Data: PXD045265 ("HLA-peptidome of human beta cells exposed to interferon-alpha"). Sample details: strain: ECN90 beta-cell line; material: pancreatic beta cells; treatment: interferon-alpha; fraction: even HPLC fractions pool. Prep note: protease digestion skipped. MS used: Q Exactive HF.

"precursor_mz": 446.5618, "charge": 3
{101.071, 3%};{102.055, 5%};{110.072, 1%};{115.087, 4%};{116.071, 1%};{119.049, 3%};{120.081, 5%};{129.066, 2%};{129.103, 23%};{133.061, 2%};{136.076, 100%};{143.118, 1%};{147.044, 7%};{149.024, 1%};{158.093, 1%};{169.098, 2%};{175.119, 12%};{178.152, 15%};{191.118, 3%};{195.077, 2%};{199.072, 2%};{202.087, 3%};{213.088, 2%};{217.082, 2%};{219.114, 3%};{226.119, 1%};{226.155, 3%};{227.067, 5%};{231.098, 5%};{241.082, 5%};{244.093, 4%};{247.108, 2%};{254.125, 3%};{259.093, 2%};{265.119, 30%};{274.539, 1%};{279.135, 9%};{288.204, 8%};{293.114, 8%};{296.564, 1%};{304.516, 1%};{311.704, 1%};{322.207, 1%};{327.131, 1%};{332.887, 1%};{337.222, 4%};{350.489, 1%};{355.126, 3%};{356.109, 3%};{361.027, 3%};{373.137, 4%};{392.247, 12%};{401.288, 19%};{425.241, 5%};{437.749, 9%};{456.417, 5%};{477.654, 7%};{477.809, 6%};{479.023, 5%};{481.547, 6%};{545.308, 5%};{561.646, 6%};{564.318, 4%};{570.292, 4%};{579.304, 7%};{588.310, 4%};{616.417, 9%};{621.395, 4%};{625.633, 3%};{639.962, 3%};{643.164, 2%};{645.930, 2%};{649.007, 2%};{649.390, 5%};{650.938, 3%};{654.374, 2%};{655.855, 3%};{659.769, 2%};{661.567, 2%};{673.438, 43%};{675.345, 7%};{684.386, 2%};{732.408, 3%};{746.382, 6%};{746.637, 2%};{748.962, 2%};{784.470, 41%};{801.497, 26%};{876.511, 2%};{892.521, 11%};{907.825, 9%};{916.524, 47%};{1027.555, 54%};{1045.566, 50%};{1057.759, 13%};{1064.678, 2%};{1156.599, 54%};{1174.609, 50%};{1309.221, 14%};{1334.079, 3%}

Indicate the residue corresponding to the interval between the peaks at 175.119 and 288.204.
Gap of 113.085 observed, consistent with residue mass 113.084 for leucine or isoleucine (L/I).

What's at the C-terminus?
Arginine, i.e. R.

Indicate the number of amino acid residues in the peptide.
11 amino acid residues.

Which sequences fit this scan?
{"YEEDQGSKLIR": "99%"}

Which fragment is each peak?
101.07 Imm-Q; 102.06 Imm-E; 136.08 Imm-Y; 158.09 y1-NH3; 175.12 y1; 231.10 EE-CO internal; 241.08 EE-H2O internal; 244.09 DQ internal; 259.09 EE internal; 265.12 a2; 288.20 y2; 293.11 b2; 337.22 y6^2; 355.13 EDQ-H2O internal; 373.14 EDQ internal; 392.25 y7-H2O^2; 401.29 y3; 616.42 y5; 673.44 y6; 784.47 y7-NH3; 801.50 y7; 916.52 y8; 1027.56 y9-H2O; 1045.57 y9; 1156.60 y10-H2O; 1174.61 y10

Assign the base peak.
The peak at m/z 136.076 is assigned to Imm-Y, which represents the immonium ion of tyrosine.